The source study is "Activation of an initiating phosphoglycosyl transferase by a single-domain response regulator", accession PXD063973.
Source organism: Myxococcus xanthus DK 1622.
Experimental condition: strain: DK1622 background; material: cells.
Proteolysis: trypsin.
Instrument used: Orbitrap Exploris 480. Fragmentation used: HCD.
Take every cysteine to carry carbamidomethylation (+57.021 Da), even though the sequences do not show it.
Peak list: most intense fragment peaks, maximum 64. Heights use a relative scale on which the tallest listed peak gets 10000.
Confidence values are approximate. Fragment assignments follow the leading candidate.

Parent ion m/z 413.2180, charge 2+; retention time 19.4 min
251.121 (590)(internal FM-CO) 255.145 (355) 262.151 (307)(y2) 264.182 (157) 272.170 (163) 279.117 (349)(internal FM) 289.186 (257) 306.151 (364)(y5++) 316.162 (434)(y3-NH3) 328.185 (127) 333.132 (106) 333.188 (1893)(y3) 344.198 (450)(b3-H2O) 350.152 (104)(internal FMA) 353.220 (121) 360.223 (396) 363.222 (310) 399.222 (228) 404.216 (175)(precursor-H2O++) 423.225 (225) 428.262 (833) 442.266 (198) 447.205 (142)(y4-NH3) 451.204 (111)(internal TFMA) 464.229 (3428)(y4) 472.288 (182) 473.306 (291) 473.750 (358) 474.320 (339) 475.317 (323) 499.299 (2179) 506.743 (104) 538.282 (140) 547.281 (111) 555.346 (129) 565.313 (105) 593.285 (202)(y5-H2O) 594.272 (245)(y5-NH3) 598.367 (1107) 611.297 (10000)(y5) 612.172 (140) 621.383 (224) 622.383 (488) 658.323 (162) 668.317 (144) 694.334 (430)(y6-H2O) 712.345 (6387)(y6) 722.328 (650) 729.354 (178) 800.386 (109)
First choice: ITFMASR
Certainty: high, 99%
Theoretical neutral mass: 824.4215 Da
Precursor error: -0.0 ppm
Intensity explained: 70%
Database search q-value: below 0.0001
From protein: Succinate--CoA ligase [ADP-forming] subunit beta (sucC, Q1D6I9)
Taxon: Myxococcus xanthus
Order not fixed by the main ion series: S6-R7
Likely also present: DLVAGVPR (2+, m/z 413.74): 272.17 is y2 | 328.19 is b3 | 399.22 is b4 | 428.26 is y4 | 499.30 is y5 | 598.37 is y6